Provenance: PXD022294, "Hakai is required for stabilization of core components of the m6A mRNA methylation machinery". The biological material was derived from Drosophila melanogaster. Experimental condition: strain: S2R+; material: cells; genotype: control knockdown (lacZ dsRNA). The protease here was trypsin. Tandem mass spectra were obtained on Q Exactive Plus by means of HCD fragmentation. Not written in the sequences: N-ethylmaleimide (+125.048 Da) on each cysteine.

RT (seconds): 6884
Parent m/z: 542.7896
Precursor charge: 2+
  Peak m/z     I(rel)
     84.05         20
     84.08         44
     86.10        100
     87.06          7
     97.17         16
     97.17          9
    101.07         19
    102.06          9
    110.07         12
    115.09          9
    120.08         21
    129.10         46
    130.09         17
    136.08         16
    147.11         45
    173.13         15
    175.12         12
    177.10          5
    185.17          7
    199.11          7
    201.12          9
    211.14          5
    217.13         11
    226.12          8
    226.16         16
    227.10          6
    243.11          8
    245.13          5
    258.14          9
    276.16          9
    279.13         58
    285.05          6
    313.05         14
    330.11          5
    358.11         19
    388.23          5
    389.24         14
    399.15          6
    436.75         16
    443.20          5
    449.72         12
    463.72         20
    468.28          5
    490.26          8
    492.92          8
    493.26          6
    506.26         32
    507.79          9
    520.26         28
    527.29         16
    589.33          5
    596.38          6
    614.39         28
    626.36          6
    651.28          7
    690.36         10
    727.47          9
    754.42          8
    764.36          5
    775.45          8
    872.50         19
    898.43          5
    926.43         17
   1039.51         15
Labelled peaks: 147.11 is y1 +K, 276.16 is y2 +E, 389.24 is y3 +L, 614.39 is y5 +PK, 727.47 is y6 +L, 358.11 is b2 +CE, 129.10 is y1-H2O, 130.09 is y1-NH3, 258.14 is y2-H2O, 596.38 is y5-H2O, 330.11 is a2, 443.20 is a3, 468.28 is internal ELPK, 84.05 is immonium E-H2O, 84.08 is immonium K-NH3, 86.10 is immonium L/I, 102.06 is immonium E
Peptide call: CELPKLEK, probability 99%
Formula: C48H81N11O15S; Backbone bonds with an ion: 5 of 7; Order taken from the database: C1-E2, P4-K5